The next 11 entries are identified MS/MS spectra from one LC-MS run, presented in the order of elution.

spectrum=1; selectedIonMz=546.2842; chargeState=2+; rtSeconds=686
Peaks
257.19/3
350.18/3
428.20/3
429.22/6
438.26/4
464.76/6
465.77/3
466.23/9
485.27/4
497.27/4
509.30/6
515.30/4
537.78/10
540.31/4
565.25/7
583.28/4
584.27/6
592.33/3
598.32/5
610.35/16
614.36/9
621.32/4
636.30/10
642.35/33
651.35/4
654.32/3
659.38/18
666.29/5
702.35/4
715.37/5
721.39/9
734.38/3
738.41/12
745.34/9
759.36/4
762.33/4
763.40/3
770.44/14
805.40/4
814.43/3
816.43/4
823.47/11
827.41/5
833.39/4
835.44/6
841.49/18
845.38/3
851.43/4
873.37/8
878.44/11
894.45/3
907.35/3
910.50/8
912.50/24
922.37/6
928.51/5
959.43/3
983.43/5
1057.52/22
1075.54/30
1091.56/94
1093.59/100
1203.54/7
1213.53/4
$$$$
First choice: [-17.0265]-QELQTAKKY - fairly confident, 90%
Elemental formula: C49H78N12O16
Monoisotopic mass: 1090.5659 Da
Precursor mass error: -11.0 ppm
Share of listed intensity explained: 29%
Fragment assignments: y3 at 438.26; y4 at 509.30; prec-NH3++ at 537.78; b5-H2O at 565.25; b5 at 583.28; y5-H2O at 592.33; y5 at 610.35; b6-H2O at 636.30; b6 at 654.32; y6-NH3 at 721.39; y6 at 738.41; b8 at 910.50; prec at 1091.56

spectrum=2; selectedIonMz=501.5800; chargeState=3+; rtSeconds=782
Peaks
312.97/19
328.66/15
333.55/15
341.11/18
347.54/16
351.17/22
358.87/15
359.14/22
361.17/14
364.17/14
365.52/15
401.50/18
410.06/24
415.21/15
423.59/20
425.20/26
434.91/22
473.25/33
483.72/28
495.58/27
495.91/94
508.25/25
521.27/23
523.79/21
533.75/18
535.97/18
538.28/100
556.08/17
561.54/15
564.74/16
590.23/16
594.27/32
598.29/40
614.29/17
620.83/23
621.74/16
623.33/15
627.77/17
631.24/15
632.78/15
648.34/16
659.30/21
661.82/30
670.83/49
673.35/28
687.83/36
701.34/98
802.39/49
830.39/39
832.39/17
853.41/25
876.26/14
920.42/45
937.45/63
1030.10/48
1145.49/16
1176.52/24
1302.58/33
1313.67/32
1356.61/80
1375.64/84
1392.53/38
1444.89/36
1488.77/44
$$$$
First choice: KTKEADEYLDKY - confident, 99%
Elemental formula: C67H103N15O24
Monoisotopic mass: 1501.7300 Da
Precursor mass error: -7.9 ppm
Share of listed intensity explained: 36%
Fragment assignments: b6-NH3++ at 328.66; y5++ at 351.17; y3 at 425.20; prec-H2O+++ at 495.58; prec-NH3+++ at 495.91; y4-NH3 at 521.27; y4 at 538.28; y9-NH3++ at 564.74; b6 at 673.35; y11++ at 687.83; y5 at 701.34; b7 at 802.39; y6 at 830.39; y9 at 1145.49; b10-NH3 at 1176.52; y11-H2O at 1356.61

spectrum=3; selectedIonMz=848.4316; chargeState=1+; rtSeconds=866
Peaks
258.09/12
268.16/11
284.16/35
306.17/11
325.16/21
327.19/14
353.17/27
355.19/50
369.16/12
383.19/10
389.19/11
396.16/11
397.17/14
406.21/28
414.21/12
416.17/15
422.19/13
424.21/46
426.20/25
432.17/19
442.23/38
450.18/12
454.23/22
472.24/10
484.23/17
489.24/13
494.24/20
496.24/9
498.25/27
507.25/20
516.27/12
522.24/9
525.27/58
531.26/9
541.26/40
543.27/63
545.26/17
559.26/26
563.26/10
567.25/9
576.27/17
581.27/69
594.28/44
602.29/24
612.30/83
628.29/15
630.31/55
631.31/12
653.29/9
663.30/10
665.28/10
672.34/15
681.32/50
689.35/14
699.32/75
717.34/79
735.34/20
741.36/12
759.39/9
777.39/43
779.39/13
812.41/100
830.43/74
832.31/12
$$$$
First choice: APVSSTSSL - fairly confident, 95%
Elemental formula: C35H61N9O15
Monoisotopic mass: 847.4287 Da
Precursor mass error: -5.2 ppm
Share of listed intensity explained: 53%
Fragment assignments: b3 at 268.16; int. PVS at 284.16; y3 at 306.17; b4 at 355.19; y4-H2O at 389.19; b5-H2O at 424.21; b5 at 442.23; int. PVSST at 472.24; y5 at 494.24; b6-H2O at 525.27; b6 at 543.27; int. PVSSTS at 559.26; y6-H2O at 563.26; y6 at 581.27; b7-H2O at 612.30; b7 at 630.31; b7 iso1 at 631.31; a8 at 689.35; b8-H2O at 699.32; b8 at 717.34; y8-H2O at 759.39; y8 at 777.39; prec-H2O at 830.43

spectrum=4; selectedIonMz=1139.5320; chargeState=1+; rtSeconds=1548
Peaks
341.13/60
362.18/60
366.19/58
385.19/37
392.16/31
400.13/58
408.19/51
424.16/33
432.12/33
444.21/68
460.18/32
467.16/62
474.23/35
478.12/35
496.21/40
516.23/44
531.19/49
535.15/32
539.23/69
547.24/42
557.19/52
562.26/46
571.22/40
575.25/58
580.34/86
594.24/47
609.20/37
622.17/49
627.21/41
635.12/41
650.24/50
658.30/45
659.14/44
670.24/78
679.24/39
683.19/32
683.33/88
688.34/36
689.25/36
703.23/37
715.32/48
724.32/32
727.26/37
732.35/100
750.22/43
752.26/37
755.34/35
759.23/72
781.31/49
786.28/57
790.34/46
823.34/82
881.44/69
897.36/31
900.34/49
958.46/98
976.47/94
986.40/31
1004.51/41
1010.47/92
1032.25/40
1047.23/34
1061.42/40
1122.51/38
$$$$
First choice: EELGFRPEY - confident, 99%
Elemental formula: C52H74N12O17
Monoisotopic mass: 1138.5295 Da
Precursor mass error: -4.2 ppm
Share of listed intensity explained: 17%
Fragment assignments: y3 at 408.19; y4-NH3 at 547.24; b6-NH3 at 715.32; b6 at 732.35; y7 at 881.44; b8 at 958.46; y8 at 1010.47; prec-NH3 at 1122.51

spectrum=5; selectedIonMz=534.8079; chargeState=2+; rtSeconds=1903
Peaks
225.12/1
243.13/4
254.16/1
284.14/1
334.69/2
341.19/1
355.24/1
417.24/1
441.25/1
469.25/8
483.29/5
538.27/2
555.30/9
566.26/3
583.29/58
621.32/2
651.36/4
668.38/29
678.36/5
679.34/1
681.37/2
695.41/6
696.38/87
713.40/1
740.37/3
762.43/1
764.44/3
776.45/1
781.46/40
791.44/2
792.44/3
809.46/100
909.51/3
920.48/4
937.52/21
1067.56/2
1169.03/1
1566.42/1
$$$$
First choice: RPSQNLLQL - confident, 99%
Elemental formula: C46H81N15O14
Monoisotopic mass: 1067.6087 Da
Precursor mass error: -7.0 ppm
Share of listed intensity explained: 90%
Fragment assignments: y2-NH3 at 243.13; b2 at 254.16; b3 at 341.19; b4 at 469.25; a5 at 555.30; b5-NH3 at 566.26; b5 at 583.29; a6 at 668.38; b6-H2O at 678.36; b6-NH3 at 679.34; b6 at 696.38; a7 at 781.46; b7-H2O at 791.44; b7-NH3 at 792.44; b7 at 809.46; a8 at 909.51; b8-NH3 at 920.48; b8 at 937.52

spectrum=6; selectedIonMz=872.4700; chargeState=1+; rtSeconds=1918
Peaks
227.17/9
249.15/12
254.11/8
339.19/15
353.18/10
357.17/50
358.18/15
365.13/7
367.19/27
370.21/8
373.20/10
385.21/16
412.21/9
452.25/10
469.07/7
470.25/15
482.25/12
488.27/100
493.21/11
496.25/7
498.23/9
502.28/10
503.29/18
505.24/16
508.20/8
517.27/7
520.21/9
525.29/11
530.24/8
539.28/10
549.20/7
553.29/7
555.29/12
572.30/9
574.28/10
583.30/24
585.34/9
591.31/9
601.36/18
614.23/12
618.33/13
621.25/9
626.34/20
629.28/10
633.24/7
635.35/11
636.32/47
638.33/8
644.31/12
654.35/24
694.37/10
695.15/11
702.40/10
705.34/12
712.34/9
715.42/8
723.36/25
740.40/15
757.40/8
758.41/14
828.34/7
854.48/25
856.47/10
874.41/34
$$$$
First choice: SPSLPTASL - confident, 98%
Elemental formula: C38H65N9O14
Monoisotopic mass: 871.4651 Da
Precursor mass error: -2.7 ppm
Share of listed intensity explained: 37%
Fragment assignments: b4-H2O at 367.19; y4-H2O at 373.20; b4 at 385.21; y5-H2O at 470.25; b5 at 482.25; y5 at 488.27; b6 at 583.30; y6 at 601.36; b7-H2O at 636.32; b7 at 654.35; b8-H2O at 723.36; prec-H2O at 854.48

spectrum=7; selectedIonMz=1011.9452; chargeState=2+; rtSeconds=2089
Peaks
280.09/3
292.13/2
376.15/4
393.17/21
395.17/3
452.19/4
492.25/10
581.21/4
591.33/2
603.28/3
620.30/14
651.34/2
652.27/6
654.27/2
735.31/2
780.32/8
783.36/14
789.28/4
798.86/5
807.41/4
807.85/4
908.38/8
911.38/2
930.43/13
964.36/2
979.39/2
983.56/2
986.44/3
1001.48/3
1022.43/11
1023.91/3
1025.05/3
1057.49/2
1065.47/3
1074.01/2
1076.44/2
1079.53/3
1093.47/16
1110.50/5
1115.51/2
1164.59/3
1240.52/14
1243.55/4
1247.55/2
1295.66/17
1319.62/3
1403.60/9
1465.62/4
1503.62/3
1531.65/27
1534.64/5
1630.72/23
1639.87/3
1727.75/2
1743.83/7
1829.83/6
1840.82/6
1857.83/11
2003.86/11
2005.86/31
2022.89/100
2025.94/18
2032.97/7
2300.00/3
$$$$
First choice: AQHDEAQQNAFYQVLNM[+15.9949] - confident, 99%
Elemental formula: C86H127N25O30S
Monoisotopic mass: 2021.8901 Da
Precursor mass error: -7.1 ppm
Share of listed intensity explained: 68%
Fragment assignments: y2 at 280.09; int. YQ at 292.13; y3-NH3 at 376.15; y3 at 393.17; b4 at 452.19; y4 at 492.25; b5 at 581.21; y5-NH3 at 603.28; y5 at 620.30; b6 at 652.27; b7 at 780.32; y6 at 783.36; b8 at 908.38; y7 at 930.43; y8 at 1001.48; b9 at 1022.43; a10 at 1065.47; b10-NH3 at 1076.44; b10 at 1093.47; y9 at 1115.51; b11 at 1240.52; y10 at 1243.55; b12 at 1403.60; b13 at 1531.65; b14 at 1630.72; b15 at 1743.83; a16 at 1829.83; b16-NH3 at 1840.82; b16 at 1857.83; prec at 2022.89

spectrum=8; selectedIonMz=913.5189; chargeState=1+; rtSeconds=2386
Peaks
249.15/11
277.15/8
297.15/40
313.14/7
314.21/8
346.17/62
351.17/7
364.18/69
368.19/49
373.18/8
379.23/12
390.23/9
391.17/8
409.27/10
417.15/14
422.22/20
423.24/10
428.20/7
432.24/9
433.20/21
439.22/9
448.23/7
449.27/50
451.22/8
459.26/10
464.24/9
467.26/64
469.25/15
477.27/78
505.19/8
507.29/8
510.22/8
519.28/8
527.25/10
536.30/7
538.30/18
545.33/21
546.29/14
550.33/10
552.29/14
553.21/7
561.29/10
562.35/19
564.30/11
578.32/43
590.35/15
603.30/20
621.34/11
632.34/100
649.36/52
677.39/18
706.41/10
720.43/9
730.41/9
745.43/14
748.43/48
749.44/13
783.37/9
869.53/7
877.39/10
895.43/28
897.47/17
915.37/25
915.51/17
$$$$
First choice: APLPAQAVF - fairly confident, 90%
Elemental formula: C44H68N10O11
Monoisotopic mass: 912.5069 Da
Precursor mass error: +5.2 ppm
Share of listed intensity explained: 32%
Fragment assignments: int. PAQ at 297.15; int. PAQA at 368.19; b4 at 379.23; y4 at 464.24; int. PLPAQ at 507.29; a6 at 550.33; b6-NH3 at 561.29; b6 at 578.32; y6 at 632.34; b7 at 649.36; a8 at 720.43; b8-H2O at 730.41; b8 at 748.43; b8 iso1 at 749.44

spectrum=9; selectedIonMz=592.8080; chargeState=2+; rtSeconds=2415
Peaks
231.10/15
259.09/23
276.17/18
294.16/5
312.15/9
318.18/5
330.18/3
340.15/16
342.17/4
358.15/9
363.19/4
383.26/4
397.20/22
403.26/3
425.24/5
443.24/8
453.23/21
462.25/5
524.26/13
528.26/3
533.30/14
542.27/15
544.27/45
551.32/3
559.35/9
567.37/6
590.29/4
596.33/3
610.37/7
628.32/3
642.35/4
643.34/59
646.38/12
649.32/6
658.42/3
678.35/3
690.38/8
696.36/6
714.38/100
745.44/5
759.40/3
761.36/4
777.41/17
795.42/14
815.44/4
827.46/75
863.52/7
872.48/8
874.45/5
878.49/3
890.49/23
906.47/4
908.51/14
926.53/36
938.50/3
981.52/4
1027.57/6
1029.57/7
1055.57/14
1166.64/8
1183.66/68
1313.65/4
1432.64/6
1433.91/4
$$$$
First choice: EEVLAVFKSY - confident, 99%
Elemental formula: C56H85N11O17
Monoisotopic mass: 1183.6125 Da
Precursor mass error: -9.3 ppm
Share of listed intensity explained: 59%
Fragment assignments: a2 at 231.10; b2 at 259.09; int. FK at 276.17; b3-H2O at 340.15; b3 at 358.15; int. VLAV at 383.26; y3 at 397.20; b4-H2O at 453.23; b5-H2O at 524.26; b5 at 542.27; y4 at 544.27; y5 at 643.34; y6-H2O at 696.36; y6 at 714.38; y7 at 827.46; y8-H2O at 908.51; y8 at 926.53; y9 at 1055.57

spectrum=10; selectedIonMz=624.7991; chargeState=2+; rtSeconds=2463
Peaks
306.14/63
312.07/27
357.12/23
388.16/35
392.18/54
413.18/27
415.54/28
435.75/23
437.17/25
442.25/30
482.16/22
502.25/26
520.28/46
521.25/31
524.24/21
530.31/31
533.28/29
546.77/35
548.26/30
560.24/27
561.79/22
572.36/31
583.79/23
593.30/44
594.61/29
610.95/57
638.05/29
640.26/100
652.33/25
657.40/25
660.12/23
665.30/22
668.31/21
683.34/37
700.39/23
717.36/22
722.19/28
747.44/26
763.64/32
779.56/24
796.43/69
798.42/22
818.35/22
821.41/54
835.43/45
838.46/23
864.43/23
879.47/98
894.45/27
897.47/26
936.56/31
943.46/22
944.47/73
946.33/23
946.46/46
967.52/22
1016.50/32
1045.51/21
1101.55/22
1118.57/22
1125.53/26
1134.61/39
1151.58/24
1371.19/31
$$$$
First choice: KYIDYLM[+15.9949]TW - fairly confident, 90%
Elemental formula: C60H85N11O16S
Monoisotopic mass: 1247.5896 Da
Precursor mass error: -4.8 ppm
Share of listed intensity explained: 17%
Fragment assignments: y2 at 306.14; b4 at 520.28; y4-H2O at 548.26; b5 at 683.34; b6 at 796.43; b7-CH4SO at 879.47; b7 at 943.46

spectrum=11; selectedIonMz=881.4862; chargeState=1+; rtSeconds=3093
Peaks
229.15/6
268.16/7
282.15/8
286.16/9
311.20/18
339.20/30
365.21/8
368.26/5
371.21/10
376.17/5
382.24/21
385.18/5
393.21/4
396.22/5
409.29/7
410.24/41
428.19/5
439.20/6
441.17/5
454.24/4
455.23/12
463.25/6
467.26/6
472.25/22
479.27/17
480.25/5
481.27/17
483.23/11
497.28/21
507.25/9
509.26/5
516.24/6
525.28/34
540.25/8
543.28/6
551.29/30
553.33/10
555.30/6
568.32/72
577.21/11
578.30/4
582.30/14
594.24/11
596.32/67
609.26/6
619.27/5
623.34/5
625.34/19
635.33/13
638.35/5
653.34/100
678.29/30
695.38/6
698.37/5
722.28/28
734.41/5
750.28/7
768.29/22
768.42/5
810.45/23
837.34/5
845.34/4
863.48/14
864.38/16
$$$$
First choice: APGLAWGPL - confident, 99%
Elemental formula: C43H64N10O10
Monoisotopic mass: 880.4807 Da
Precursor mass error: -2.0 ppm
Share of listed intensity explained: 56%
Fragment assignments: y2 at 229.15; y3-H2O at 268.16; a4 at 311.20; b4 at 339.20; int. LAW at 371.21; a5 at 382.24; b5 at 410.24; y4-H2O at 454.24; y4 at 472.25; int. PGLAW at 525.28; y5 at 543.28; a6 at 568.32; b6-H2O at 578.30; int. PGLAWG at 582.30; b6 at 596.32; a7 at 625.34; b7-H2O at 635.33; b7 at 653.34; y8 at 810.45; prec-H2O at 863.48

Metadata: Taxon: Homo sapiens. The sample: material: pleural effusion cells; clinical group: epithelioid malignant pleural mesothelioma; extract: HLA class I peptides (W6/32 immunoprecipitation). The peptides were not produced by a protease digestion step. Instrument: Bruker Daltonics timsTOF series.